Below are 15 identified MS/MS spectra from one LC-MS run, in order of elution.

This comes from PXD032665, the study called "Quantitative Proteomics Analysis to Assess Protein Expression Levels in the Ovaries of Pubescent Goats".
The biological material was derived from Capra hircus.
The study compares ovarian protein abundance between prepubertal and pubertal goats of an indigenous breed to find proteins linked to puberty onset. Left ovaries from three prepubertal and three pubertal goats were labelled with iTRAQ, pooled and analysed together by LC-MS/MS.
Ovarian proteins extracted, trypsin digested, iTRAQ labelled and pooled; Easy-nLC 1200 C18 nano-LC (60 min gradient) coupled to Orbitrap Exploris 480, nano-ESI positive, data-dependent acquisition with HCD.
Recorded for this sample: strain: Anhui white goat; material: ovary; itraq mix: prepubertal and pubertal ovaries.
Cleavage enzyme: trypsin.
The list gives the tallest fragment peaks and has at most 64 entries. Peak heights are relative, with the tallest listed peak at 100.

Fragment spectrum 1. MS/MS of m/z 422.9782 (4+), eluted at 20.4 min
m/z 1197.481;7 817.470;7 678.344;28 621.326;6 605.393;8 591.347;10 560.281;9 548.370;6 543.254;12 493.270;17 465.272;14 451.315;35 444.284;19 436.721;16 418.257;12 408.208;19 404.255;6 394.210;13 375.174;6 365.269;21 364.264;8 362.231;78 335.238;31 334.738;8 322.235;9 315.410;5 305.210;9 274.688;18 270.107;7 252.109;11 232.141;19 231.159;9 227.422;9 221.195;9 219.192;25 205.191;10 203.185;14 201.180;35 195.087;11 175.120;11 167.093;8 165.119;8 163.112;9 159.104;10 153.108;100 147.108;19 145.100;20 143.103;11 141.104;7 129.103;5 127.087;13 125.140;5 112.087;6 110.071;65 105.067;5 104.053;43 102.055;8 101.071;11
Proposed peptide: [iTRAQ8plex]-GMAGGHGPDGPK[iTRAQ8plex] (99%)
Formula: C58[13C]14H117N21[15N]2O21S
Monoisotopic mass: 1687.8925 Da
Mass error: -5.2 ppm
Matched peaks: 451.32: y1 | 548.37: y2 | 274.69: y2^2+ | 605.39: y3 | 817.47: y5 | 362.23: b1 | 493.27: b2 | 621.33: b4 | 678.34: b5 | 408.21: b6^2+ | 436.72: b7^2+ | 465.27: a2 | 252.11: internal GGH | 270.11: internal GPD | 104.05: imm M | 110.07: imm H | 305.21: tag ion

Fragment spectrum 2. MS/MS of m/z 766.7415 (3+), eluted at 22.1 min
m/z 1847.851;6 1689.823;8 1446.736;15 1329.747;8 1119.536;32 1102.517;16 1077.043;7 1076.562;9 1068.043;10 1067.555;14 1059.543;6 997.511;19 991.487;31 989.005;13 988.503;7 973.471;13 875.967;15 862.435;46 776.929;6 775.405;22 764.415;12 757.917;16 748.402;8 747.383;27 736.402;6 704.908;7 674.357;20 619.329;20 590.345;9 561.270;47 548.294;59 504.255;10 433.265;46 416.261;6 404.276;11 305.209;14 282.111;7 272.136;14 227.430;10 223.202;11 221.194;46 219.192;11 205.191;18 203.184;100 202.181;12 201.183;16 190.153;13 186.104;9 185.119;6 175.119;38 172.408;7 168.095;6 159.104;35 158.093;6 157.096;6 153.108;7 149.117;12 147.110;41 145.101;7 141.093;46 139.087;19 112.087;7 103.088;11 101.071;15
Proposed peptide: [iTRAQ8plex]-QDAQK[iTRAQ8plex]QESTLGGGTNR (99%)
Formula: C80[13C]14H160N30[15N]2O34
Monoisotopic mass: 2297.2185 Da
Mass error: -6.9 ppm
Matched peaks: 175.12: y1 | 504.26: y5 | 561.27: y6 | 674.36: y7 | 775.41: y8 | 862.44: y9 | 991.49: y10 | 1119.54: y11 | 875.97: y14^2+ | 433.27: b1 | 548.29: b2 | 619.33: b3 | 747.38: b4 | 590.35: b5^2+ | 158.09: y1-17 | 272.14: y2-17 | 973.47: y10-18 | 1102.52: y11-17 | 101.07: imm Q | 112.09: imm R-17 | 305.21: tag ion

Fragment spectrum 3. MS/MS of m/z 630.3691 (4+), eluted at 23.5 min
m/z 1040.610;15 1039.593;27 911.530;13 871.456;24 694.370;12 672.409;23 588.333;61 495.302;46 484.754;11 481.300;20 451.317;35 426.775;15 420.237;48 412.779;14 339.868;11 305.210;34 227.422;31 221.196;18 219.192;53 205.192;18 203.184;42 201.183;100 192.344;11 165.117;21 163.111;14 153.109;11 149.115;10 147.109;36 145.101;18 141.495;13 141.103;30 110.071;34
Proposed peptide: [iTRAQ8plex]-DK[iTRAQ8plex]HADPDFTK[iTRAQ8plex]K[iTRAQ8plex] (99%)
Formula: C85[13C]28H184N28[15N]4O31
Monoisotopic mass: 2517.4626 Da
Mass error: -6.1 ppm
Matched peaks: 451.32: y1 | 672.41: y6^2+ | 420.24: b1 | 426.78: b2^2+ | 495.30: b3^2+ | 588.33: b5^2+ | 694.37: b7^2+ | 110.07: imm H | 305.21: tag ion

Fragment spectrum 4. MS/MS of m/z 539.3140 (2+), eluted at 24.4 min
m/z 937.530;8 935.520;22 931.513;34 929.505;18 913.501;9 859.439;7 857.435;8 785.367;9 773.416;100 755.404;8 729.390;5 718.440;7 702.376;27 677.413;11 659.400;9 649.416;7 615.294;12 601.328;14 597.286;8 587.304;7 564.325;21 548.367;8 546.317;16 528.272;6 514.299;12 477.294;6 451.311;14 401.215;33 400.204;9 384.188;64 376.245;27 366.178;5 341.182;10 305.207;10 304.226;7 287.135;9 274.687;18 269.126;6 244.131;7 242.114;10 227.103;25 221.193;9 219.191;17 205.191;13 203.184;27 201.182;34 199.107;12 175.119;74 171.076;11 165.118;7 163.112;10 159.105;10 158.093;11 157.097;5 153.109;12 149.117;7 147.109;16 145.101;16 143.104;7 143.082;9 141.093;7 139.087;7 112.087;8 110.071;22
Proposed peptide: [iTRAQ8plex]-ATSLPER (98%)
Formula: C39[13C]7H80N13[15N]O15
Monoisotopic mass: 1076.6133 Da
Mass error: +0.2 ppm
Matched peaks: 175.12: y1 | 401.22: y3 | 514.30: y4 | 601.33: y5 | 702.38: y6 | 376.25: b1 | 477.29: b2 | 564.33: b3 | 677.41: b4 | 158.09: y1-17 | 287.14: y2-17 | 384.19: y3-17 | 546.32: b3-18 | 659.40: b4-18 | 649.42: a4 | 112.09: imm R-17

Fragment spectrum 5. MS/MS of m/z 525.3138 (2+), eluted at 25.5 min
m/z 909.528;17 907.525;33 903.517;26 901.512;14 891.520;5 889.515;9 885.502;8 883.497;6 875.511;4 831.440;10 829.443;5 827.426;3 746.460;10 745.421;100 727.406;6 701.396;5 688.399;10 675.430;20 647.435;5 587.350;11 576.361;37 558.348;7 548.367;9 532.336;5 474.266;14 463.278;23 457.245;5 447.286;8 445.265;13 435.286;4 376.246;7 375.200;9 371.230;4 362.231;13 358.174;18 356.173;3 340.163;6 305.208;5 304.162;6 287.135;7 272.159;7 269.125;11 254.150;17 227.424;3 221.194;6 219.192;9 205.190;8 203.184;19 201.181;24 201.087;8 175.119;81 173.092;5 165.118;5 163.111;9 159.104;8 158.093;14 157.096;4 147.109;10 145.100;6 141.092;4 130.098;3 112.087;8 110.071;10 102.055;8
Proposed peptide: [iTRAQ8plex]-GTLVAER (99%)
Formula: C38[13C]7H80N13[15N]O14
Monoisotopic mass: 1048.6184 Da
Mass error: -5.1 ppm
Matched peaks: 175.12: y1 | 304.16: y2 | 375.20: y3 | 474.27: y4 | 587.35: y5 | 688.40: y6 | 362.23: b1 | 463.28: b2 | 576.36: b3 | 675.43: b4 | 746.46: b5 | 875.51: b6 | 158.09: y1-17 | 287.14: y2-17 | 358.17: y3-17 | 457.25: y4-17 | 445.27: b2-18 | 558.35: b3-18 | 435.29: a2 | 548.37: a3 | 647.44: a4 | 102.06: imm E | 112.09: imm R-17

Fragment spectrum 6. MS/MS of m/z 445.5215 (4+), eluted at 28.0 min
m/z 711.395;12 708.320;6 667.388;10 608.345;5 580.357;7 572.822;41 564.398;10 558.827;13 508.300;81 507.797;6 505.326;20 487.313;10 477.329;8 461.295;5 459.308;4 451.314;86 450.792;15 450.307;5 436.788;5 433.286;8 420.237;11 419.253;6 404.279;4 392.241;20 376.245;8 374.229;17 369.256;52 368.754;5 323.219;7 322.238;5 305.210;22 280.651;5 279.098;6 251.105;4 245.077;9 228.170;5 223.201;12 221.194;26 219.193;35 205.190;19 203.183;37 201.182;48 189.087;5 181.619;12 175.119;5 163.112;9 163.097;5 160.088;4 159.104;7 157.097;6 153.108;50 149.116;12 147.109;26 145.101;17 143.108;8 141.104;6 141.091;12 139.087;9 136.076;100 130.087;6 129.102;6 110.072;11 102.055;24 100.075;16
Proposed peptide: [iTRAQ8plex]-K[iTRAQ8plex]YDEAIK[iTRAQ8plex] (98%)
Formula: C60[13C]21H135N18[15N]3O22
Monoisotopic mass: 1778.0706 Da
Mass error: -7.7 ppm
Matched peaks: 451.31: y1 | 564.40: y2 | 369.26: b1^2+ | 450.79: b2^2+ | 508.30: b3^2+ | 572.82: b4^2+ | 608.35: b5^2+ | 374.23: y4-17^2+ | 102.06: imm E | 136.08: imm Y | 305.21: tag ion

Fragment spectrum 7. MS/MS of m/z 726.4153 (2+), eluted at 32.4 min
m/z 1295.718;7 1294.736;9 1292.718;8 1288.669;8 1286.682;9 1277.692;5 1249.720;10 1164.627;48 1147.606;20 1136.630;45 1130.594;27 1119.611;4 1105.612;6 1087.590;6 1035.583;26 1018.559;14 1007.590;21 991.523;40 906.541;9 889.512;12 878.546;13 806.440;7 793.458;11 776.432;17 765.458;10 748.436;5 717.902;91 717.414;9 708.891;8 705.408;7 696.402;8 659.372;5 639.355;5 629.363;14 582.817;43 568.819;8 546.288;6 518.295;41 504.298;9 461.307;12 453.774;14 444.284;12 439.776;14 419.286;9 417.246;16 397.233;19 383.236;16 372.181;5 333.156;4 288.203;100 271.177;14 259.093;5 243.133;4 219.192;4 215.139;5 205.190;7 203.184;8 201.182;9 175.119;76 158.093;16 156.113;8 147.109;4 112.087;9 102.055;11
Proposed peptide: [iTRAQ8plex]-RGQFIEEIR (99%)
Formula: C57[13C]7H106N19[15N]O18
Monoisotopic mass: 1450.8199 Da
Mass error: -2.7 ppm
Matched peaks: 175.12: y1 | 288.20: y2 | 417.25: y3 | 546.29: y4 | 659.37: y5 | 806.44: y6 | 991.52: y8 | 461.31: b1 | 793.46: b4 | 397.23: b4^2+ | 906.54: b5 | 453.77: b5^2+ | 1035.58: b6 | 518.30: b6^2+ | 1164.63: b7 | 582.82: b7^2+ | 1277.69: b8 | 639.36: b8^2+ | 158.09: y1-17 | 271.18: y2-17 | 629.36: b3-17 | 776.43: b4-17 | 889.51: b5-17 | 1018.56: b6-17 | 1147.61: b7-17 | 878.55: a5 | 1007.59: a6 | 1136.63: a7 | 1249.72: a8 | 717.41: precursor-18^2+ | 717.90: precursor-17^2+ | 215.14: internal IE-28 | 243.13: internal IE | 259.09: internal EE | 333.16: internal GQF | 102.06: imm E | 112.09: imm R-17

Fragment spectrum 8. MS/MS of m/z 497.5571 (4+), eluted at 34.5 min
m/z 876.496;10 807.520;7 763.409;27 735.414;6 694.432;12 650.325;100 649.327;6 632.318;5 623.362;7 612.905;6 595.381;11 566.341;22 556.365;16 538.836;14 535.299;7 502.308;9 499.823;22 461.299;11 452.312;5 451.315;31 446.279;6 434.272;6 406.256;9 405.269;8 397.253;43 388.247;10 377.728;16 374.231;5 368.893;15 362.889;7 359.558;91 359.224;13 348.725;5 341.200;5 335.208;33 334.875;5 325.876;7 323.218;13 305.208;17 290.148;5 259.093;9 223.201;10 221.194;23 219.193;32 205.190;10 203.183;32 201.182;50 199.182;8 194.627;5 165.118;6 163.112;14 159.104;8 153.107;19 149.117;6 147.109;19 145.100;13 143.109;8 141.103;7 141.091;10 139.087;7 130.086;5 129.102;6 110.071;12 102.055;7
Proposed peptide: [iTRAQ8plex]-TEDIIIK[iTRAQ8plex]DK[iTRAQ8plex] (99%)
Formula: C68[13C]21H155N20[15N]3O26
Monoisotopic mass: 1986.2129 Da
Mass error: -6.8 ppm
Matched peaks: 451.32: y1 | 566.34: y2 | 499.82: y3^2+ | 556.37: y4^2+ | 612.91: y5^2+ | 406.26: b1 | 535.30: b2 | 650.33: b3 | 763.41: b4 | 876.50: b5 | 632.32: b3-18 | 735.41: a4 | 102.06: imm E | 305.21: tag ion

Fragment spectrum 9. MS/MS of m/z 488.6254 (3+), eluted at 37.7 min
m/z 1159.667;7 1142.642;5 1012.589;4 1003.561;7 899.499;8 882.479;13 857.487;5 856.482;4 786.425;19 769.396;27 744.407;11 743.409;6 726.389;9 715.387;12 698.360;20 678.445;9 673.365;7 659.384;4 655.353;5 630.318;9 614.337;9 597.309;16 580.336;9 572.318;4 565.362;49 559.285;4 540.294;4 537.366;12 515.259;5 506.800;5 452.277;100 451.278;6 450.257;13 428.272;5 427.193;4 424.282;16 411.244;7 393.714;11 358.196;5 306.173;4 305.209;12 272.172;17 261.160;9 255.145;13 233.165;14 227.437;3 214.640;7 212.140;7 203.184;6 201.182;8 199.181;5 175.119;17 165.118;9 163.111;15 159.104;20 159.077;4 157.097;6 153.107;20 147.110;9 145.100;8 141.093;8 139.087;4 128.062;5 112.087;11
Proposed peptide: [iTRAQ8plex]-FLIATGERPR (99%)
Formula: C59[13C]7H110N19[15N]O17
Monoisotopic mass: 1462.8563 Da
Mass error: -1.3 ppm
Matched peaks: 175.12: y1 | 272.17: y2 | 428.27: y3 | 214.64: y3^2+ | 614.34: y5 | 715.39: y6 | 358.20: y6^2+ | 786.43: y7 | 393.71: y7^2+ | 899.50: y8 | 450.26: y8^2+ | 1012.59: y9 | 506.80: y9^2+ | 452.28: b1 | 565.36: b2 | 678.45: b3 | 255.15: y2-17 | 411.24: y3-17 | 540.29: y4-17 | 597.31: y5-17 | 698.36: y6-17 | 769.40: y7-17 | 882.48: y8-17 | 424.28: a1 | 537.37: a2 | 159.08: internal TG | 112.09: imm R-17

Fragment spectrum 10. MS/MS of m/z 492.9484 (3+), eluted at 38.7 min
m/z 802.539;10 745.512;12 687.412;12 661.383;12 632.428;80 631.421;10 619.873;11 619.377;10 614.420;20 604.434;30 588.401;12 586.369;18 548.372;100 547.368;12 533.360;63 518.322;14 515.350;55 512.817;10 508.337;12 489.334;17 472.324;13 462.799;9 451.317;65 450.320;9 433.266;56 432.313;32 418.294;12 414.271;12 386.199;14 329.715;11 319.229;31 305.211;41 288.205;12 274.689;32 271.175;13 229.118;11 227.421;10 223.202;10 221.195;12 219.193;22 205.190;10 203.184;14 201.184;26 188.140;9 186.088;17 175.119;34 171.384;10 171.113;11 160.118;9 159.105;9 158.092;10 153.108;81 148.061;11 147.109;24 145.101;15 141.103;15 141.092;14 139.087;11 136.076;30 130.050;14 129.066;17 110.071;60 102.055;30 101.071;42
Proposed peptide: [iTRAQ8plex]-QLDETNALLR (90%)
Formula: C56[13C]7H109N18[15N]O21
Monoisotopic mass: 1475.8251 Da
Mass error: -1.1 ppm
Matched peaks: 175.12: y1 | 288.21: y2 | 472.32: y4 | 586.37: y5 | 687.41: y6 | 433.27: b1 | 661.38: b3 | 158.09: y1-17 | 271.18: y2-17 | 101.07: imm Q | 102.06: imm E | 305.21: tag ion

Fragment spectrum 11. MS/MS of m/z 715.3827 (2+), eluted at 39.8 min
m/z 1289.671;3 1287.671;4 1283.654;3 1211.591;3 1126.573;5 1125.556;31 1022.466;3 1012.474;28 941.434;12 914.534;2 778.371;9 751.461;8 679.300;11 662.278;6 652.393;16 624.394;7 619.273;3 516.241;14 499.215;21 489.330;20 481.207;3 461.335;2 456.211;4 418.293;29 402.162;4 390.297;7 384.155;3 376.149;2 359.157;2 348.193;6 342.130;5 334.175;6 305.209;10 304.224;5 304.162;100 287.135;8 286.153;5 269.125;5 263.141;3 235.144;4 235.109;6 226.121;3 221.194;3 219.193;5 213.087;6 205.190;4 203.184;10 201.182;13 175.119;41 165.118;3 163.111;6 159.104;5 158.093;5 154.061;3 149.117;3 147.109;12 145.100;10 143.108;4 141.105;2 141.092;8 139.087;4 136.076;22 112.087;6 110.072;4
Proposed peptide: [iTRAQ8plex]-IAYVYPDER (99%)
Formula: C59[13C]7H100N15[15N]O19
Monoisotopic mass: 1428.7556 Da
Mass error: -3.3 ppm
Matched peaks: 175.12: y1 | 304.16: y2 | 516.24: y4 | 679.30: y5 | 778.37: y6 | 941.43: y7 | 1012.47: y8 | 418.29: b1 | 489.33: b2 | 652.39: b3 | 751.46: b4 | 914.53: b5 | 158.09: y1-17 | 286.15: y2-18 | 287.14: y2-17 | 402.16: y3-17 | 499.22: y4-17 | 662.28: y5-17 | 390.30: a1 | 461.34: a2 | 624.39: a3 | 213.09: internal PD | 235.11: internal AY | 334.18: internal AYV | 342.13: internal PDE | 376.15: internal YPD | 112.09: imm R-17 | 136.08: imm Y | 305.21: tag ion

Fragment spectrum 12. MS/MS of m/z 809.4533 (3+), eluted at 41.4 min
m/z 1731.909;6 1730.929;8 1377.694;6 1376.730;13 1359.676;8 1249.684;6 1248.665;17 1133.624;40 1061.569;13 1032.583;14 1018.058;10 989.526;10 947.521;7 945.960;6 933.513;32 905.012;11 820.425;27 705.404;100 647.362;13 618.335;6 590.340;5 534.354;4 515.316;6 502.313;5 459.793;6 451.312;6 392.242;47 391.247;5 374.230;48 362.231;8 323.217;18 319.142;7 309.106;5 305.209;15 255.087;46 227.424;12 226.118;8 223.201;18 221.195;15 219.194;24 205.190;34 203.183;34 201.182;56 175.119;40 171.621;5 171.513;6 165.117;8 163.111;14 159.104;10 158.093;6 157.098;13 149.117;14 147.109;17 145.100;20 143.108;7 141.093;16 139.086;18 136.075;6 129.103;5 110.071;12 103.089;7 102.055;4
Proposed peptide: [iTRAQ8plex]-SPEK[iTRAQ8plex]QDTVLDGNFIVR (99%)
Formula: C93[13C]14H176N28[15N]2O33
Monoisotopic mass: 2425.3426 Da
Mass error: -1.9 ppm
Matched peaks: 175.12: y1 | 705.40: y6 | 820.43: y7 | 933.51: y8 | 1032.58: y9 | 1133.62: y10 | 1248.67: y11 | 1376.73: y12 | 905.01: y13^2+ | 1018.06: y15^2+ | 392.24: b1 | 618.34: b3 | 647.36: b6^2+ | 158.09: y1-17 | 1359.68: y12-17 | 590.34: a3 | 319.14: internal GNF | 102.06: imm E

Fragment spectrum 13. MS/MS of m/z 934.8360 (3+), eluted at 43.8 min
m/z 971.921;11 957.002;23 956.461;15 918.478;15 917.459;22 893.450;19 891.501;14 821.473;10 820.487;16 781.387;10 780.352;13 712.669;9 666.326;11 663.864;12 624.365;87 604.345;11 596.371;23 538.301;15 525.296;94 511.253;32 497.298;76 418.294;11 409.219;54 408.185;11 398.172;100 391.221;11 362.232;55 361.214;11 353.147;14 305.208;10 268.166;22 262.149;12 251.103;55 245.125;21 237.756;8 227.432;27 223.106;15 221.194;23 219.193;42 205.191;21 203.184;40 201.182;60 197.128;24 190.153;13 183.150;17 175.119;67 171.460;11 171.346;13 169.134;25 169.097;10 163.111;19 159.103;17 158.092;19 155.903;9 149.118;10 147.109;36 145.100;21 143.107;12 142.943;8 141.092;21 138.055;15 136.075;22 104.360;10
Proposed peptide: [iTRAQ8plex]-GYVPVAPIC[Carbamidomethyl]TDK[iTRAQ8plex]INAADYAR (90%)
Formula: C111[13C]14H200N32[15N]2O36S
Monoisotopic mass: 2801.4996 Da
Mass error: -4.8 ppm
Matched peaks: 175.12: y1 | 409.22: y3 | 666.33: y6 | 893.45: y8 | 362.23: b1 | 525.30: b2 | 624.37: b3 | 820.49: b5 | 158.09: y1-17 | 497.30: a2 | 596.37: a3 | 268.17: internal PVA | 136.08: imm Y

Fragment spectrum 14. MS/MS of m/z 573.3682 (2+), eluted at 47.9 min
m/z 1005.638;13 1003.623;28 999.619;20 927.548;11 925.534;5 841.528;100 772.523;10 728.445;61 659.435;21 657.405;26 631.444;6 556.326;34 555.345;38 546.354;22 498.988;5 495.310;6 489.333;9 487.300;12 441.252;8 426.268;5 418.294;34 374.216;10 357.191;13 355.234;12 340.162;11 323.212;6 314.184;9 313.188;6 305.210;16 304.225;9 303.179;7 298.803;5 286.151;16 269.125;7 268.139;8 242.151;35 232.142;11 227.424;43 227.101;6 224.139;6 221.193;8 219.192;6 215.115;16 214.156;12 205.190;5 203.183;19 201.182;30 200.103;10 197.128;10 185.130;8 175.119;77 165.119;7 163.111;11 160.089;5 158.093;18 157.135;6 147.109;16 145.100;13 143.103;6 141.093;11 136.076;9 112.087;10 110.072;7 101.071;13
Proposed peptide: [iTRAQ8plex]-LAGLLAQR (99%)
Formula: C44[13C]7H92N15[15N]O13
Monoisotopic mass: 1144.7235 Da
Mass error: -1.4 ppm
Matched peaks: 175.12: y1 | 303.18: y2 | 374.22: y3 | 487.30: y4 | 657.41: y6 | 728.45: y7 | 418.29: b1 | 489.33: b2 | 546.35: b3 | 659.44: b4 | 772.52: b5 | 158.09: y1-17 | 286.15: y2-17 | 357.19: y3-17 | 631.44: a4 | 242.15: internal AGL | 313.19: internal LAQ | 355.23: internal AGLL | 426.27: internal LLAQ | 101.07: imm Q | 112.09: imm R-17

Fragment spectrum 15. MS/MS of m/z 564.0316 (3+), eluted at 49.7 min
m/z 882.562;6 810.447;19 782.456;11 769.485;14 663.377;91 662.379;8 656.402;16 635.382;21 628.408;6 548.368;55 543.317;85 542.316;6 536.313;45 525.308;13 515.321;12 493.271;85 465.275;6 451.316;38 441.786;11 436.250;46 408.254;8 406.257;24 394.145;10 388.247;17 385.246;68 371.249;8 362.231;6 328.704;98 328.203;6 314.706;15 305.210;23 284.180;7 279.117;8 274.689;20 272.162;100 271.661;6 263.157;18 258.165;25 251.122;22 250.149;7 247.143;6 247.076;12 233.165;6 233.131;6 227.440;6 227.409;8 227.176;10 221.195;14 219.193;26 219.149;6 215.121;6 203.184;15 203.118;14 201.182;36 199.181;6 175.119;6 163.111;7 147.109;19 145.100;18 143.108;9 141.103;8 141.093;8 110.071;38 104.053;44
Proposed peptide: [iTRAQ8plex]-THILLFLPK[iTRAQ8plex] (99%)
Formula: C68[13C]14H136N18[15N]2O17
Monoisotopic mass: 1689.0803 Da
Mass error: -4.3 ppm
Matched peaks: 451.32: y1 | 548.37: y2 | 274.69: y2^2+ | 406.26: b1 | 543.32: b2 | 272.16: b2^2+ | 656.40: b3 | 328.70: b3^2+ | 769.49: b4 | 385.25: b4^2+ | 882.56: b5 | 441.79: b5^2+ | 515.32: b6^2+ | 525.31: b2-18 | 263.16: b2-18^2+ | 628.41: a3 | 199.18: internal IL-28 | 227.18: internal IL | 110.07: imm H | 305.21: tag ion